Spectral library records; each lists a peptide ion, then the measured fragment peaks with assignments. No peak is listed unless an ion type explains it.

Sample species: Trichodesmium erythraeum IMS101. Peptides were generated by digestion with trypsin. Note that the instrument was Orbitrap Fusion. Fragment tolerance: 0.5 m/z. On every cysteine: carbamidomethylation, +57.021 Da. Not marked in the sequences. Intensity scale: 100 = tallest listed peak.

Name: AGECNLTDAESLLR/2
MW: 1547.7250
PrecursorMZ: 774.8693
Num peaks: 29
129.0 8 b(2)
175.2 11 y(1)
258.1 9 b(3)
271.2 4 y(2)-17
288.2 5 y(2)
401.3 6 y(3)
418.2 6 b(4)
471.2 6 y(4)-17
488.3 22 y(4)
489.3 4 y(4) isotope
515.2 9 b(5)-17
600.2 8 y(5)-17
617.3 15 y(5)
645.3 7 b(6)
688.4 41 y(6)
689.4 10 y(6) isotope
803.4 45 y(7)
804.4 15 y(7) isotope
886.5 7 y(8)-18
904.4 100 y(8)
905.4 46 y(8) isotope
999.5 6 y(9)-18
1017.5 32 y(9)
1018.5 16 y(9) isotope
1113.5 5 y(10)-18
1114.5 5 y(10)-17
1131.6 30 y(10)
1132.5 18 y(10) isotope
1291.6 11 y(11)
Reliability: 99%

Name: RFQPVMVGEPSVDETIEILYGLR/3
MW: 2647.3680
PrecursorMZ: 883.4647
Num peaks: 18
314.9 20 b(5)(2+)
327.1 18 y(3)-18
345.1 38 y(3)
432.2 26 b(3)
508.3 37 y(4)
600.3 28 a(5)
621.4 46 y(5)
711.3 19 y(12)(2+)
734.4 25 y(6)
759.4 26 b(6)
858.5 31 b(7)
863.5 45 y(7)
976.4 20 y(8)
1016.5 46 a(9)
1044.5 100 b(9)
1045.5 55 b(9) isotope
1077.6 24 y(9)
1321.6 18 y(11)
Reliability: 99%

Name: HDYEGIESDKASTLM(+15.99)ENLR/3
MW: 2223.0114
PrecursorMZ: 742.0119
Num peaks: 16
175.1 19 y(1)
253.1 45 b(2)
398.2 24 b(3)-18
545.2 23 b(4)
565.4 46 b(15)(3+)
614.2 24 b(11)-18(2+)
666.6 100 b(12)(2+)
678.3 27 y(5)
715.3 32 b(6)
736.2 20 precursor-18(3+)
791.3 31 y(6)
844.3 23 b(7)
892.4 28 y(7)
979.5 27 y(8)
986.5 27 y(17)(2+)
1050.5 35 y(9)
Reliability: 99%

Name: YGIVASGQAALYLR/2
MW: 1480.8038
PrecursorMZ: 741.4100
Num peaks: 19
175.2 9 y(1)
221.1 28 b(2)
270.1 9 y(2)-18
288.1 7 y(2)
334.1 29 b(3)
405.2 16 a(4)
434.1 7 y(3)-17
451.3 12 y(3)
564.3 11 y(4)
635.3 15 y(5)
706.4 11 y(6)
834.5 10 y(7)
847.3 8 b(9)
874.4 8 y(8)-17
891.5 38 y(8)
961.4 10 y(9)-17
978.5 54 y(9)
1049.5 100 y(10)
1148.5 38 y(11)
Reliability: 99%

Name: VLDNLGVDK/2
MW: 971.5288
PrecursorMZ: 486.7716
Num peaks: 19
185.2 87 a(2)
213.1 22 b(2)
262.1 36 y(2)
343.1 24 y(3)-18
361.2 20 y(3)
400.1 34 y(4)-18
418.2 51 y(4)
419.2 14 y(4) isotope
531.3 28 y(5)
595.3 9 b(6)-17
628.3 10 y(6)-17
645.3 31 y(6)
646.3 12 y(6) isotope
742.3 11 y(7)-18
743.3 18 y(7)-17
760.3 100 y(7)
761.3 44 y(7) isotope
873.4 44 y(8)
874.4 24 y(8) isotope
Reliability: 99%